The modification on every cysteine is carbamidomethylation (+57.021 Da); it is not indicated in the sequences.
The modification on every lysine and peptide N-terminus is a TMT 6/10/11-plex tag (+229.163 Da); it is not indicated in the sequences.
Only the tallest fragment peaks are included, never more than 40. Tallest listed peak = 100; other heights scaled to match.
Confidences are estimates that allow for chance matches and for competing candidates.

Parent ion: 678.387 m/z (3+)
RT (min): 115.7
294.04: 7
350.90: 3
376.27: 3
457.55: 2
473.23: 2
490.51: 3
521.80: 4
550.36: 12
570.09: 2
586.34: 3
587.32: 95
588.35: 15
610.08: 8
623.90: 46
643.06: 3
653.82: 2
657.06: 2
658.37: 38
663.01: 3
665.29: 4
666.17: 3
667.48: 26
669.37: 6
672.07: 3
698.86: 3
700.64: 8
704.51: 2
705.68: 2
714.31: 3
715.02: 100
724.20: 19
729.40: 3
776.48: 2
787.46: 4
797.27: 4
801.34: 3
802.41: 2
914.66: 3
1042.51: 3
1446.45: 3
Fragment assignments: {"376.27": "y1 +K", "587.32": "y3 +PN", "700.64": "y4 +L", "350.90": "y4++", "787.46": "y5 +S", "801.34": "b5", "914.66": "b6 +L", "1042.51": "b7 +Q", "521.80": "b7++", "550.36": "b8++ +G", "623.90": "b9++ +F", "667.48": "b10++ +S", "724.20": "b11++ +L", "473.23": "y2-NH3", "658.37": "b10-H2O++", "715.02": "b11-H2O++", "588.35": "y3 M+1"}
Interpretation: SQENILQGFSLPNK - 0.99
Modified residues: only the fixed ones
Chemical formula: C85[13C]8H151N21[15N]2O27
Monoisotopic mass: 2032.1359 Da
Matched intensity: 84%
Backbone bonds with an ion: 8 of 13
Neutral mass: 2032.139 Da
Residues the ladder does not order: S1-I5, P12-N13

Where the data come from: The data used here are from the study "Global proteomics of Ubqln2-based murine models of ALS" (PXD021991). Species listed for the study: Homo sapiens and Mus musculus. The sample: material: hippocampus; tmt channels: Ubqln2 knockout and wild type littermates mixed; method: TMT10-plex SPS-MS3, Orbitrap Fusion; fraction: 2. Peptides were produced with trypsin as the protease. The method of fragmentation was CID. Fragment m/z values are accurate only to about 0.5.